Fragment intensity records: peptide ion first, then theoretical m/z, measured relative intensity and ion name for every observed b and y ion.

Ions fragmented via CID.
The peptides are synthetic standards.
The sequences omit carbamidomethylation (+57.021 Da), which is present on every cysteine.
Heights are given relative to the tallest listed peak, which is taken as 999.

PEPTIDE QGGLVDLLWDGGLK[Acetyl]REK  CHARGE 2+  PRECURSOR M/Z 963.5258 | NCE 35
356.193 10 b(4)
432.257 30 y(3)
455.261 10 b(5)
565.801 20 y(9)²⁺
570.288 60 b(6)
602.362 60 y(4)
622.343 10 y(10)²⁺
678.885 420 y(11)²⁺
683.372 60 b(7)
715.446 40 y(5)
736.399 70 y(12)²⁺
772.468 30 y(6)
785.933 60 y(13)²⁺
796.456 90 b(8)
825.952 10 b(15)²⁺
829.489 999 y(7)
842.475 30 y(14)²⁺
870.986 150 y(15)²⁺
890.473 140 b(16)²⁺
899.497 90 y(16)²⁺
944.516 220 y(8)
982.536 20 b(9)
1097.563 200 b(10)
1130.595 280 y(9)
1211.605 10 b(12)
1243.679 120 y(10)
1324.690 10 b(13)
1356.763 190 y(11)
1471.790 110 y(12)
1494.795 10 b(14)
1570.859 20 y(13)
1683.943 10 y(14)

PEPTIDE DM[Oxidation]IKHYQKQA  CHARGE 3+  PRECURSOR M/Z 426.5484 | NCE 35
218.114 94 y(2)
263.070 281 b(2)
319.169 500 y(5)²⁺
346.208 187 y(3)
376.154 343 b(3)
451.746 437 y(7)²⁺
466.718 94 b(7)²⁺
474.267 187 y(4)
504.249 62 b(4)
508.288 999 y(8)²⁺
530.766 593 b(8)²⁺
581.805 94 y(9)²⁺
594.795 219 b(9)²⁺
637.330 250 y(5)
641.308 62 b(5)
774.389 94 y(6)
932.429 31 b(7)

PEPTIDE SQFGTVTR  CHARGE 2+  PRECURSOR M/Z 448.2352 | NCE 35
175.119 10 y(1)
216.098 500 b(2)
276.167 40 y(2)
340.690 10 y(6)²⁺
363.166 140 b(3)
375.235 50 y(3)
404.719 20 y(7)²⁺
420.188 30 b(4)
476.283 40 y(4)
521.235 20 b(5)
533.304 310 y(5)
620.304 10 b(6)
680.373 999 y(6)